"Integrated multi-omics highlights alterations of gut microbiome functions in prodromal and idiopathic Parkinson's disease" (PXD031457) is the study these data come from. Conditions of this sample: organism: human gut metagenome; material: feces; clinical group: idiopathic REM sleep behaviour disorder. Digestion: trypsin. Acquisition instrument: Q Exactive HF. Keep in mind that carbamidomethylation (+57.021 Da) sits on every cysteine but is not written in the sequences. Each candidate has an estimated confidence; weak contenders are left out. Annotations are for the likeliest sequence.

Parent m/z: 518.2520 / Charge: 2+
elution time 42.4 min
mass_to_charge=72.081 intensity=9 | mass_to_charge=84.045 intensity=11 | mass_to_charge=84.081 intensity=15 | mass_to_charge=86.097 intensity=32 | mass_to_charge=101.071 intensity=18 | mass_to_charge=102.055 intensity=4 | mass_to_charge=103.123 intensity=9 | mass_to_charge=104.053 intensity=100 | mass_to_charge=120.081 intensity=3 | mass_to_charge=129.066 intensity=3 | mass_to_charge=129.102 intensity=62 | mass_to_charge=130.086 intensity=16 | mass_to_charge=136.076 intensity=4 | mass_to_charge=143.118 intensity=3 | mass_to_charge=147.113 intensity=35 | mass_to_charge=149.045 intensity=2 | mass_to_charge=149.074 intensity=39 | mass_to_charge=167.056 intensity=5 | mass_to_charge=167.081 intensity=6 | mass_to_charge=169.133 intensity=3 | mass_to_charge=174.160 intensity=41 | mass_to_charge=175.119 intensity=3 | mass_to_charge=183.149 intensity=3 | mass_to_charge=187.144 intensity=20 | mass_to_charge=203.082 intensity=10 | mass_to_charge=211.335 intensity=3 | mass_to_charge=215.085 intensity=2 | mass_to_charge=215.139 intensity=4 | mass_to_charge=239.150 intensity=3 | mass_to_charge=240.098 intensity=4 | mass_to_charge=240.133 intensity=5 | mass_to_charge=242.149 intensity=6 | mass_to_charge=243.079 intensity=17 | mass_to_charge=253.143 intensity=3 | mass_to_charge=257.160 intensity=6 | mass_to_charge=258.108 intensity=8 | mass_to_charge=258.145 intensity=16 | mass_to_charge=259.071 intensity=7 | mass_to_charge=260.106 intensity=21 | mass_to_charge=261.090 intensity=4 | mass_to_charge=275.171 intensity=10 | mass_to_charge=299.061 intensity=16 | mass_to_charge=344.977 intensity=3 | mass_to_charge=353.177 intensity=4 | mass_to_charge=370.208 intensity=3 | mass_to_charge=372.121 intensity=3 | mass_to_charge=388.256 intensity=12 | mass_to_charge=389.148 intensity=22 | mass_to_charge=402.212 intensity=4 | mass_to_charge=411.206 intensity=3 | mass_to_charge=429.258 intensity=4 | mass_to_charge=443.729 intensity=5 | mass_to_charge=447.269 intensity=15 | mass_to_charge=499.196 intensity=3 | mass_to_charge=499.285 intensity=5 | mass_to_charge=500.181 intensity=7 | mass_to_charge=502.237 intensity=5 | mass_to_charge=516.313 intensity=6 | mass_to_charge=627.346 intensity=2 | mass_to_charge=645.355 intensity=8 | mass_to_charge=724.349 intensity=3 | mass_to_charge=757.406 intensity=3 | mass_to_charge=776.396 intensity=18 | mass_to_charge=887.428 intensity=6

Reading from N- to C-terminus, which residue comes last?
Lysine, symbol K.

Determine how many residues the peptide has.
Number of residues: 8.

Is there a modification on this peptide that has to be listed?
No, none to report.

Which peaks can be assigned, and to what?
84.045 is E-H2O immonium | 84.081 is K-NH3 immonium | 86.097 is L/I immonium | 101.071 is Q immonium | 102.055 is E immonium | 104.053 is M immonium | 129.102 is y1-H2O | 130.086 is y1-NH3 | 147.113 is y1 | 240.098 is int EQ-H2O | 242.149 is int QL | 243.079 is b2-NH3 | 257.160 is y2-H2O | 258.108 is int EQ | 258.145 is y2-NH3 | 260.106 is b2 | 261.090 is int ME | 275.171 is y2 | 370.208 is int QLQ | 388.256 is y3 | 389.148 is int QME | 443.729 is y7-H2O²⁺ | 499.285 is y4-NH3 | 516.313 is y4 | 627.346 is y5-H2O | 645.355 is y5 | 776.396 is y6 | 887.428 is y7-NH3

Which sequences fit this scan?
MQMEQLQK (firm, 99%)

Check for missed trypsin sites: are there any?
No.

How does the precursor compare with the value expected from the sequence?
Theoretical m/z 518.2517; mass error +0.5 ppm.

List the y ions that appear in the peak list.
y1, y2, y3, y4, y5 and y6.